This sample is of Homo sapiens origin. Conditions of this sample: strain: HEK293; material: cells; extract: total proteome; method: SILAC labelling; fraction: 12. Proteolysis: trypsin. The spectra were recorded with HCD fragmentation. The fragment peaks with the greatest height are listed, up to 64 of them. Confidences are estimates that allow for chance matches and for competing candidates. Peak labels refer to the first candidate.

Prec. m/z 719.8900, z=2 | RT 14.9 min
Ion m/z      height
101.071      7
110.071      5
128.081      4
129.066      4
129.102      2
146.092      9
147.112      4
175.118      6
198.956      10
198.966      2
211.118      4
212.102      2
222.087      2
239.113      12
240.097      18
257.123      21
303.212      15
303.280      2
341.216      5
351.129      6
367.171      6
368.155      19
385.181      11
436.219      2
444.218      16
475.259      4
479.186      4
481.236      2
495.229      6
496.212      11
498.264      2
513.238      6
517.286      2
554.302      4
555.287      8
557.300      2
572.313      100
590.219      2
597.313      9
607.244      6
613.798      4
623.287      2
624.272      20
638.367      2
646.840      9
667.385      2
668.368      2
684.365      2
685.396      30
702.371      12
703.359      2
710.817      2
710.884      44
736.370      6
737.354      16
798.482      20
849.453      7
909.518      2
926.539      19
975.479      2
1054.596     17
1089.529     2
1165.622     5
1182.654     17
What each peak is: 572.313 y5, 710.884 parent-H2O++, 685.396 y6, 257.123 b2, 624.272 b5-NH3, 798.482 y7, 368.155 b3-NH3, 926.539 y8, 240.097 b2-NH3, 1054.596 y9, 1182.654 y10, 737.354 b6-NH3, 303.212 y2, 239.113 b2-H2O, 496.212 b4-NH3, 385.181 b3, 646.840 b11++, 555.287 y5-NH3, 101.071 a1, 849.453 b7-H2O, 513.238 b4, 367.171 b3-H2O, 736.370 b6-H2O, 495.229 b4-H2O, 1165.622 y10-NH3, 475.259 y4, 554.302 y5-H2O, 147.112 y1, 129.102 y1-H2O, 498.264 QQQL internal, 623.287 b5-H2O, 909.518 y8-NH3, 667.385 y6-H2O, 668.368 y6-NH3
Proposed peptide: QQQQQLLPGDRK
Match confidence: 99%
Modified residues: none | Elemental formula: C60H103N21O20 | Mass error: -2.3 ppm | Share of listed intensity explained: 78% | Bond coverage: 9 of 11 | From protein: Misshapen-like kinase 1 (MINK1, Q8N4C8) | Location: 491-502 | Species: Homo sapiens | Precursor neutral mass: 1437.765 Da | Order taken from the database: G9-D10